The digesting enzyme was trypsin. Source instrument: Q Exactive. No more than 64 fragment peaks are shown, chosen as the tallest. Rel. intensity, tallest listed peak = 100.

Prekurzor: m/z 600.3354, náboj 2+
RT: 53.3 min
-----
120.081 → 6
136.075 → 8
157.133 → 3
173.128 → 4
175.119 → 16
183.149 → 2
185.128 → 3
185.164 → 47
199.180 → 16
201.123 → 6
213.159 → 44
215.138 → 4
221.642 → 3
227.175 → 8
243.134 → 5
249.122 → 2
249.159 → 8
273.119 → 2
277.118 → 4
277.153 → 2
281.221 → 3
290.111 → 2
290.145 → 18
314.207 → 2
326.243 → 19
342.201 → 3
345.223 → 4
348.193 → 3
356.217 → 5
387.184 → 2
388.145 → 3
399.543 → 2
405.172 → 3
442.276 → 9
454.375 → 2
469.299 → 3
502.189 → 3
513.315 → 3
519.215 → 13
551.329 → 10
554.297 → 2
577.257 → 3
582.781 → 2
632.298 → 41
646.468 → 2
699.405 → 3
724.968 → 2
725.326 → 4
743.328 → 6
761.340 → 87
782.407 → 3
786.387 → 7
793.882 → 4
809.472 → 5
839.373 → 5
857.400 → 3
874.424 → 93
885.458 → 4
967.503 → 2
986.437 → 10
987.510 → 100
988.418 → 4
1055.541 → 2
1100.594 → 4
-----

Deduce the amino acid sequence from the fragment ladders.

The precursor, m/z 600.3354 with charge state 2+, has neutral mass 1198.656 Da.

Stepping through the y ions from the C-terminus, beginning from water plus a proton (19.018):
y1 175.119: +156.101 = R
y2 290.145: +115.026 = D
y3 405.172: +115.027 = D
y4 519.215: +114.043 = N
y5 632.298: +113.083 = L/I
y6 761.340: +129.042 = E
y7 874.424: +113.084 = L/I
y8 987.510: +113.086 = L/I
y9 1100.594: +113.084 = L/I
What remains between the final y ion and the whole peptide (MH+)? 99.07 = V

Starting from a proton (1.007), the b series reads from the N-terminus:
b2 213.159: +212.152 = a gap that may be L/I + V (this step gives no order)
b3 326.243: +113.084 = L/I

Peptide: VIIIELNDDR | calculated mass: 1198.656 Da. These steps cannot tell L from I.

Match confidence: near certain
Peak labels:
  987.51 y8
  874.42 y7
  761.34 y6
  185.16 a2
  213.16 b2
  632.30 y5
  326.24 b3
  290.15 y2
  199.18 II-CO internal
  175.12 y1
  519.22 y4
  227.18 II internal
  743.33 y6-H2O
  243.13 IE internal
  356.22 IIE internal
  1100.59 y9
  215.14 IE-CO internal
  502.19 y4-NH3
  405.17 y3
  388.15 y3-NH3
  857.40 y7-NH3
  469.30 IIIE internal
  273.12 y2-NH3